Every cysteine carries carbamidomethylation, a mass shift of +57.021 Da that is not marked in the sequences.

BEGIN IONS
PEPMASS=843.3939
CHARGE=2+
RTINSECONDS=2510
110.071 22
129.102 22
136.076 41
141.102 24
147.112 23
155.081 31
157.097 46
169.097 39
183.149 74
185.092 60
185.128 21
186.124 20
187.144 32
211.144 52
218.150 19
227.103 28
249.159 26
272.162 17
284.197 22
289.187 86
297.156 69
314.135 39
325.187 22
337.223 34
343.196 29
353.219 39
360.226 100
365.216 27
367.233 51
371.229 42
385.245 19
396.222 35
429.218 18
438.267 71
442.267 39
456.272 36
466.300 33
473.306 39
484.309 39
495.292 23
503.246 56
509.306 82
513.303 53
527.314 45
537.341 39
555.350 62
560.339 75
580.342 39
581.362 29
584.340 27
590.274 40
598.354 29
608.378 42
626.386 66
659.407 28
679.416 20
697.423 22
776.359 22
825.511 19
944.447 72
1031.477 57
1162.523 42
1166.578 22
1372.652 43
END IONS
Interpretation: SPEPLMSPAWSPDGSK (confident, 99%)
Calculated mass: 1684.7767 Da | Intensity explained: 21% | Order taken from the database: S1-P2, P4-L5, P8-A9, P12-S15
Fragment annotation:
129.102,y1-H2O
147.112,y1
157.097,a2
185.092,b2
314.135,b3
503.246,y5
590.274,y6
776.359,y7
944.447,y9
1031.477,y10
1162.523,y11
1372.652,y13

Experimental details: Protease for the digest: trypsin. The peptide ions were fragmented by HCD; the mass spectrometer was Q Exactive.